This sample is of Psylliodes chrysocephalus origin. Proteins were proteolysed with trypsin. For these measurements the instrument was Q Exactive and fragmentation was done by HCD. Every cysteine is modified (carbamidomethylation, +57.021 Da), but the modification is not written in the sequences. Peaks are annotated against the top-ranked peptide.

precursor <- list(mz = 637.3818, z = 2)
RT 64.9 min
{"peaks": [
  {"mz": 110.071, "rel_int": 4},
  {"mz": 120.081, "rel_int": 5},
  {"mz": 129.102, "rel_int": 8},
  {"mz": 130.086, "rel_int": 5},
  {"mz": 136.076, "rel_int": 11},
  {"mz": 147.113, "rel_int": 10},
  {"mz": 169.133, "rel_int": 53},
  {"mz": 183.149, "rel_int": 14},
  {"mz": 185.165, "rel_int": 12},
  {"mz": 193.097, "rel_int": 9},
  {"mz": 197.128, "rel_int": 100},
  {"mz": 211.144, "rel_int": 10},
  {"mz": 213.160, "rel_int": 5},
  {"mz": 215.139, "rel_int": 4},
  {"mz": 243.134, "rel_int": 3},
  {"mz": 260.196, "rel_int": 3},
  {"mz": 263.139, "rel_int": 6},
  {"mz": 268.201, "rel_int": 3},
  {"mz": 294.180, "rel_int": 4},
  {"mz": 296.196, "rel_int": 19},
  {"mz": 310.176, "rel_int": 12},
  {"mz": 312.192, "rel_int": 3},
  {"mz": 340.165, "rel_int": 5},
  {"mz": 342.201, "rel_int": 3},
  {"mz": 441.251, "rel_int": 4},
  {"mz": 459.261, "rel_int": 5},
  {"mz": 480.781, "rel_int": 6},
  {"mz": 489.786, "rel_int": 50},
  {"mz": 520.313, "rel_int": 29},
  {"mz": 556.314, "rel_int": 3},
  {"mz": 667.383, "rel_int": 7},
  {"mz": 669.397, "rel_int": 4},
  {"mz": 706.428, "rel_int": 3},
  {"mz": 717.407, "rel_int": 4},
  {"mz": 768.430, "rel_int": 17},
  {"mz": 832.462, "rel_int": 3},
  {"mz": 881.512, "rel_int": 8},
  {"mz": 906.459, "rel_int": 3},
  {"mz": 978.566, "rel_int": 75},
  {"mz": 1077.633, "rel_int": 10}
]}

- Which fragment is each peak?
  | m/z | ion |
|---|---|
| 147.113 | y1 +K |
| 310.176 | y2 +Y |
| 520.313 | y4 +PI |
| 667.383 | y5 +F |
| 768.430 | y6 +T |
| 881.512 | y7 +L |
| 978.566 | y8 +P |
| 489.786 | y8 2+ |
| 1077.633 | y9 +V |
| 197.128 | b2 +VP |
| 296.196 | b3 +V |
| 129.102 | y1-H2O |
| 130.086 | y1-NH3 |
| 480.781 | y8-H2O 2+ |
| 169.133 | a2 |
| 268.201 | a3 |
| 183.149 | PL-CO internal |
| 211.144 | PL internal |
| 215.139 | LT internal |
| 294.180 | PVP internal |
| 312.192 | PLT internal |
| 459.261 | PLTF internal |
| 556.314 | PLTFP internal |
| 669.397 | PLTFPI internal |
| 120.081 | imm(F) |
| 136.076 | imm(Y) |

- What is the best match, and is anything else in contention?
  - VPVPLTFPIYK (confidence 99%)